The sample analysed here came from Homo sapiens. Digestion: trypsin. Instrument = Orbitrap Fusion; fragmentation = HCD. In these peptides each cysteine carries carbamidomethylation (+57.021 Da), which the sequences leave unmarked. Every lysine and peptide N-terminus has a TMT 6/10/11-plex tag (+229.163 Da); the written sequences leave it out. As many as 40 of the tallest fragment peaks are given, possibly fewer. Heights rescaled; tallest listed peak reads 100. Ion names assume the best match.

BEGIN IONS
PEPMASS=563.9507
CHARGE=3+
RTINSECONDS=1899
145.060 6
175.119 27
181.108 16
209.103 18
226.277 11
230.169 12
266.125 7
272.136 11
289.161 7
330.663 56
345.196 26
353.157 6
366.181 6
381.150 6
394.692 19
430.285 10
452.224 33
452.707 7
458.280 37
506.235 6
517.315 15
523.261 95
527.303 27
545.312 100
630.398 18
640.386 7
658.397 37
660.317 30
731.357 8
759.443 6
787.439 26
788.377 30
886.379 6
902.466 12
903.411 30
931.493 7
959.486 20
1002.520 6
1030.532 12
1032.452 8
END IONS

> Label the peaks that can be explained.
175.119 -> y1; 289.161 -> y2; 452.224 -> y3; 523.261 -> y4; 660.317 -> y5; 330.663 -> y5²⁺; 731.357 -> y6; 366.181 -> y6²⁺; 788.377 -> y7; 394.692 -> y7²⁺; 903.411 -> y8; 1032.452 -> y9; 345.196 -> b1; 458.280 -> b2; 545.312 -> b3; 658.397 -> b4; 787.439 -> b5; 902.466 -> b6; 959.486 -> b7; 1030.532 -> b8; 272.136 -> y2-NH3; 506.235 -> y4-NH3; 886.379 -> y8-NH3; 527.303 -> b3-H2O; 640.386 -> b4-H2O; 430.285 -> a2; 517.315 -> a3; 630.398 -> a4; 759.443 -> a5; 931.493 -> a7; 181.108 -> internal-AH-CO; 209.103 -> internal-AH; 266.125 -> internal-GAH; 381.150 -> internal-N[+0.9840]GAH; 230.169 -> whole tag

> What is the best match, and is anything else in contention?
#1 DLSLEN[+0.9840]GAHAYNR | 99%

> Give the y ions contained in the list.
y1, y2, y3, y4, y5, y6, y7, y8 and y9.